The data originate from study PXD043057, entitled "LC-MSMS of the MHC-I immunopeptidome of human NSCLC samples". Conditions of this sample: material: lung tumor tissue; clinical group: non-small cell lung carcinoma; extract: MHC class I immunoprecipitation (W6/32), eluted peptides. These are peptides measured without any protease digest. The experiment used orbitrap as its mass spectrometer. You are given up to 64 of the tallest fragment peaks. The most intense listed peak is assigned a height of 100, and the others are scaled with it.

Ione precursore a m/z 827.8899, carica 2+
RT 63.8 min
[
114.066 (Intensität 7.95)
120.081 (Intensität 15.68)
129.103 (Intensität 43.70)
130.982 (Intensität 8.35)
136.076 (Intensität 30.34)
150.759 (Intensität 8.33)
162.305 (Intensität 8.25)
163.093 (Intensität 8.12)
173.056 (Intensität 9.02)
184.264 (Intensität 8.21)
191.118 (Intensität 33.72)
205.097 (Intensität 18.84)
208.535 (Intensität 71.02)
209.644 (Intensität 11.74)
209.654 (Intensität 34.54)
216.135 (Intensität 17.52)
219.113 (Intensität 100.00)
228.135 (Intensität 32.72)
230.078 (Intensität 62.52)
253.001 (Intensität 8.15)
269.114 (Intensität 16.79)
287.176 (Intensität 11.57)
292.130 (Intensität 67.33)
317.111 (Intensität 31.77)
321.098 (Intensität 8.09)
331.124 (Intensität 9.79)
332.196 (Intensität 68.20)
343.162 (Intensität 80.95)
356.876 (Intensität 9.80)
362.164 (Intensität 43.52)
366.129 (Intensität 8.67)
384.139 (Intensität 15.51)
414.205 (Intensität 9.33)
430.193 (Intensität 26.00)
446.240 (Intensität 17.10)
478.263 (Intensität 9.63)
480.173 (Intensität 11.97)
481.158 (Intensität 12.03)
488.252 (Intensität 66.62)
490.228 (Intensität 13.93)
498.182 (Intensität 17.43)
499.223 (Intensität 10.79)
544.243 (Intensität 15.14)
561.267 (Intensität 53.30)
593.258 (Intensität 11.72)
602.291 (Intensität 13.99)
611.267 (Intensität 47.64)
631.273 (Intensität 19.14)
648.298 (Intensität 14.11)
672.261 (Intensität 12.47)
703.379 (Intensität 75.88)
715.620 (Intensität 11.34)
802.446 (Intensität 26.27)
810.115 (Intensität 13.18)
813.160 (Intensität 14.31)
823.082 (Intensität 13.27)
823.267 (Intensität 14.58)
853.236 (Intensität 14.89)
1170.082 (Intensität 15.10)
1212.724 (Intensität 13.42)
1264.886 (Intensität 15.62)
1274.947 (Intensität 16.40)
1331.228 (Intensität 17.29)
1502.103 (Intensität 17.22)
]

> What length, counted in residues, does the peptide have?
17 residues.

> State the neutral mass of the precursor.
Multiplying (m/z − 1.00728) by 2 gives a neutral mass of 1653.765 Da.

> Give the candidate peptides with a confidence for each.
DGGTGGGSTYVSKPVSW (almost certain, 99%)

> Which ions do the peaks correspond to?
Imm-Y = 136.076 | b2 = 173.056 | y1 = 205.097 | b3 = 230.078 | y2 = 292.130 | b4 = 331.124 | y4 = 488.252 | b9-H2O = 672.261 | y6 = 703.379 | y7 = 802.446

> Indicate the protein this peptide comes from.
Eukaryotic translation initiation factor 4B (EIF4B, P23588), residues 24 to 40.

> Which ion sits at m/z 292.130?
That's y2 at m/z 292.130, in other words the last 2 residues (SW), charge 1+.

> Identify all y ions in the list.
y1, y2, y4, y6 and y7.

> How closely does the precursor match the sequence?
Using the theoretical m/z of 827.8890, one obtains an error of +1.1 ppm.